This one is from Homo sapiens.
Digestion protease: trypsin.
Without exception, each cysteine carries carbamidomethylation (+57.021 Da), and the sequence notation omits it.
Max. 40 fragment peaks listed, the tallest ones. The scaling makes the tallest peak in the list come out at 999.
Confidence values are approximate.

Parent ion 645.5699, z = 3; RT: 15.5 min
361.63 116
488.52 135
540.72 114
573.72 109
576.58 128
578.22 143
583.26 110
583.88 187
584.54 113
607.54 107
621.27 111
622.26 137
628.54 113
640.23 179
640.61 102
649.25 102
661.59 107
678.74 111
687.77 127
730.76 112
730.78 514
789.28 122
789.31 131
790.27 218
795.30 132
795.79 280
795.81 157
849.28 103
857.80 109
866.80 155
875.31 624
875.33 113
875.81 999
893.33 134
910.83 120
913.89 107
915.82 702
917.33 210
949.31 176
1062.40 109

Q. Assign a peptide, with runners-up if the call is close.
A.
- NACESSSHICPY(ph)CNR	near certain

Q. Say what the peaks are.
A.
ion	m/z
y5	789.28
y6	949.31
y7	1062.40
y11++	730.78
y12++	795.30
y13++	875.31
y13+++	583.88
y14++	910.83
b10++	573.72
b11++	622.26
y13-NH3++	866.80
y12++ M+1	795.81
y13++ M+1	875.81